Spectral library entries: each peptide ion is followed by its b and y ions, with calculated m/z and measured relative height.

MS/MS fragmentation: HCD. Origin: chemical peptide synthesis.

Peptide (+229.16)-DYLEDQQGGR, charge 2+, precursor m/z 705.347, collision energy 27
175.119 4 y1
232.140 2 y2
289.162 5 y3
345.197 27 b1
417.220 3 y4
508.260 10 b2
545.279 100 y5
621.345 9 b3
660.306 13 y6
750.387 23 b4
789.349 7 y7
865.414 99 b5
902.433 10 y8
993.473 11 b6
1065.496 28 y9
1121.531 8 b7
1178.553 4 b8
1235.574 6 b9

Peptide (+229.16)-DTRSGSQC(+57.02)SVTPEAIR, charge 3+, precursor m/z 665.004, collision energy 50
175.119 100 y1
288.203 8 y2
293.171 4 y5++
301.677 8 b3++
345.197 49 b1
359.240 36 y3
373.703 3 b5++
417.219 7 b6++
446.245 13 b2
481.249 15 b7++
488.283 10 y4
516.761 1 y9++
561.264 17 b8++
585.336 53 y5
602.346 2 b3
604.780 27 b9++
686.383 11 y6
696.333 5 y13++
704.838 3 b11++
746.399 2 b5
785.452 6 y7
833.431 9 b6
853.404 2 b14++
872.484 10 y8
961.490 3 b7
1032.514 7 y9
1121.521 2 b8
1160.573 2 y10
1208.553 5 b9
1307.621 1 b10
1391.658 2 y13

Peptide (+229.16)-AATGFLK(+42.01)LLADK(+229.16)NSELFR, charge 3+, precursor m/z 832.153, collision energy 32
175.119 23 y1
301.207 13 b1
322.187 3 y2
372.244 10 b2
435.271 14 y3
473.292 6 b3
480.789 25 b7++
530.314 5 b4
537.331 10 b8++
561.827 100 y7++
564.314 3 y4
593.873 1 b9++
619.341 6 y8++
651.346 3 y5
654.859 9 y9++
677.382 9 b5
711.401 6 y10++
765.389 5 y6
767.943 7 y11++
790.466 11 b6
852.996 7 y12++
865.534 9 b12++
909.538 3 y13++
922.556 5 b13++
960.572 12 b7
966.072 2 b14++
983.072 3 y14++
1011.583 5 y15++
1030.593 13 b15++
1062.107 7 y16++
1073.656 6 b8
1087.135 5 b16++
1097.625 11 y17++
1122.647 3 y7
1160.669 11 b17++
1186.740 2 b9
1237.674 4 y8
1308.711 6 y9
1372.804 14 b11
1421.795 4 y10
1534.879 2 y11

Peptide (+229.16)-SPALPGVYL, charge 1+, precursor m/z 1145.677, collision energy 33
295.165 4 y2
317.202 33 b1
414.255 1 b2
485.292 70 b3
548.308 25 y5
598.376 100 b4
661.392 4 y6
695.429 2 b5
752.450 14 b6
829.482 4 y8
851.519 15 b7
1014.582 6 b8

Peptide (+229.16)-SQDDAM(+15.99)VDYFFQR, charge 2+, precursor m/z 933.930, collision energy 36
175.119 27 y1
303.178 5 y2
317.202 18 b1
438.206 1 y6++
445.261 11 b2
450.246 7 y3
560.288 40 b3
597.314 6 y4
675.315 58 b4
746.352 25 b5
760.378 100 y5
875.405 11 y6
974.473 9 y7
992.456 2 b7
1107.483 12 b8
1192.546 2 y9
1270.546 3 b9
1307.573 2 y10

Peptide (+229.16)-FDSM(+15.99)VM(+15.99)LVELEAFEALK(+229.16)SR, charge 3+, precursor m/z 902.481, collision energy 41
175.119 31 y1
262.151 18 y2
377.239 40 b1
402.269 45 y5++
492.266 100 b2
575.843 53 y8++
579.298 53 b3
619.409 17 y3
696.906 28 y10++
726.333 87 b4
732.493 20 y4
803.530 59 y5
810.962 20 y12++
825.401 54 b5
867.504 15 y13++
932.573 40 y6
1079.641 38 y7
1150.678 52 y8
1279.721 36 y9
1392.805 25 y10
1521.847 31 y11

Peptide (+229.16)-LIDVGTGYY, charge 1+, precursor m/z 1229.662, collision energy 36
343.254 40 b1
456.338 15 b2
571.365 100 b3
670.434 11 b4
727.455 12 b5
828.503 5 b6
885.524 6 b7
1048.588 2 b8

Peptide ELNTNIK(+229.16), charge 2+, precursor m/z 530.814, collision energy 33
243.134 9 b2
357.177 6 b3
376.276 100 y1
458.225 4 b4
489.360 39 y2
603.403 34 y3
704.450 19 y4
818.493 15 y5

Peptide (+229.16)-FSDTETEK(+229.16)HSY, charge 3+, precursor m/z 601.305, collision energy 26
182.081 2 y1
269.113 8 y2
382.219 6 y4++
406.172 14 y3
446.740 3 y5++
497.264 15 y6++
579.298 25 b3
612.309 23 y8++
680.345 7 b4
698.872 100 b8++
713.338 2 y10++
763.430 8 y4
767.401 20 b9++
809.388 23 b5
910.436 5 b6
993.520 6 y6
1039.478 7 b7

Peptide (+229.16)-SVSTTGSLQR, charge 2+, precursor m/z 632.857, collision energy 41
175.119 76 y1
303.178 8 y2
317.202 52 b1
381.709 3 y7++
416.271 27 b2
425.225 3 y8++
503.303 24 b3
560.315 16 y5
604.350 24 b4
661.363 17 y6
705.398 17 b5
762.419 47 b6
849.452 100 b7
948.511 24 y9
962.536 14 b8
1090.594 18 b9

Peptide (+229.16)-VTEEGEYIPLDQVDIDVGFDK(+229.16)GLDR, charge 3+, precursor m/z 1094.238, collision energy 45
175.119 24 y1
290.146 2 y2
329.239 24 b1
409.258 9 y5++
430.286 12 b2
460.251 5 y4
466.772 2 y6++
559.329 22 b3
618.351 5 y9++
688.371 24 b4
745.393 27 b5
817.509 25 y5
874.436 100 b6
1037.499 41 b7
1122.607 5 y18++
1136.626 5 y8
1150.583 7 b8
1235.695 12 y9
1350.721 2 y10
1463.806 3 y11

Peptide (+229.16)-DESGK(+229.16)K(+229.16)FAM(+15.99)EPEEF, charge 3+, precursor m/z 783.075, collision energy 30
166.086 41 y1
295.129 12 y2
345.197 49 b1
474.240 17 b2
488.279 12 b5++
521.224 100 y4
561.272 7 b3
666.908 29 b6++
740.442 37 b7++
775.961 54 b8++
849.479 29 b9++
914.000 54 b10++
1002.013 15 y13++
1027.048 10 b12++

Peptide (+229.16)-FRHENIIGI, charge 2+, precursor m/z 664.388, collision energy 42
132.102 4 y1
189.123 3 y2
302.207 2 y3
377.239 3 b1
400.224 27 b4++
457.246 100 b5++
513.788 16 b6++
533.340 7 b2
570.330 3 b7++
598.841 2 b8++
670.399 1 b3
799.441 4 b4
913.484 16 b5
1026.568 3 b6